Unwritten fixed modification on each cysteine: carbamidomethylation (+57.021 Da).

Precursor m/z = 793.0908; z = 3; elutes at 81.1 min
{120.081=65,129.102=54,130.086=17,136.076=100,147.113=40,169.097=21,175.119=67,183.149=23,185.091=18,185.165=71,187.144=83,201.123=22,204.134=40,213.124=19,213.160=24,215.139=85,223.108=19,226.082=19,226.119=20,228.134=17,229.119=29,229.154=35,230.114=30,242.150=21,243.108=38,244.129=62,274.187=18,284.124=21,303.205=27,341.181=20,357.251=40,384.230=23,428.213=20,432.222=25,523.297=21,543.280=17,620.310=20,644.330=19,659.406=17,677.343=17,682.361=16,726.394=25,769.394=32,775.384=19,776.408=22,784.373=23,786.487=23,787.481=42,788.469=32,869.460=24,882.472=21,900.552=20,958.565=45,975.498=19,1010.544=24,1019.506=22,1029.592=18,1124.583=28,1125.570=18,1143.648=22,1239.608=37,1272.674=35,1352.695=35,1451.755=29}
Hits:
  LVQNADSVVVLDNGALSHIAADR (confidence 0.99)
Molecular formula: C101H169N31O35
Monoisotopic mass: 2376.2397 Da
Fragment assignments: 175.119 is y1; 185.165 is a2; 213.160 is b2; 242.150 is int GAL; 243.108 is int NGA; 432.222 is y4; 620.310 is y12++; 682.361 is y6; 726.394 is y14++; 769.394 is y7; 882.472 is y8; 1010.544 is y10; 1124.583 is y11; 1239.608 is y12; 1352.695 is y13; 1451.755 is y14
Looks chimeric with: TIVENAGLEGSVIVGK, charge 2, m/z 793.45; its peaks: 147.113 is y1; 204.134 is y2; 215.139 is b2; 303.205 is y3; 659.406 is y7; 958.565 is y10; 1029.592 is y11; 1272.674 is y13

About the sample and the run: Organism of origin: Sporothrix sp. Proteins were digested with trypsin. Acquired on Orbitrap Exploris 480 with HCD.